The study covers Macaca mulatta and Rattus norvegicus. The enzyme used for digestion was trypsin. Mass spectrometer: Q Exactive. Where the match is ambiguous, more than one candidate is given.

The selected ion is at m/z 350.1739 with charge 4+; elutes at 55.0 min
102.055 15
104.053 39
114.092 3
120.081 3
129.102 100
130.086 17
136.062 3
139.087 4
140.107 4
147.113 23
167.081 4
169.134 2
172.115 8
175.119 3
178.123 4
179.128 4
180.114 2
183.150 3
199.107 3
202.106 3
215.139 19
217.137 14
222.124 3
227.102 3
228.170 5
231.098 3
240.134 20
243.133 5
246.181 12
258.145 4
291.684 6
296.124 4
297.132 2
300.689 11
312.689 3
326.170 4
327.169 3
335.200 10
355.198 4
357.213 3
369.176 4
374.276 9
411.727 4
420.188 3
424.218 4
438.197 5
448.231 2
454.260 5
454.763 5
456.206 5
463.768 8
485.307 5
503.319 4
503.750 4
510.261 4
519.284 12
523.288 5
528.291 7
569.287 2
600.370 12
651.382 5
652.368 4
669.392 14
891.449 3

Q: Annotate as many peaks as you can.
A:
| m/z | ion |
|---|---|
| 147.11 | y1 |
| 246.18 | y2 |
| 374.28 | y3 |
| 503.32 | y4 |
| 600.37 | y5 |
| 300.69 | y5^2 |
| 448.23 | y7^2 |
| 129.10 | y1-18 |
| 130.09 | y1-17 |
| 228.17 | y2-18 |
| 179.13 | y3-17^2 |
| 485.31 | y4-18 |
| 291.68 | y5-18^2 |
| 669.39 | y6-98 |
| 335.20 | y6-98^2 |
| 463.77 | y8-98^2 |
| 503.75 | y8-18^2 |
| 528.29 | y9-98^2 |
| 217.14 | a2 |
| 355.20 | internal PEK |
| 357.21 | internal EKV |
| 102.06 | imm(E) |
| 104.05 | imm(M) |

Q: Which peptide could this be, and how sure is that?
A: MLEEKS(+79.97)PEKVK
Posterior probability: 99%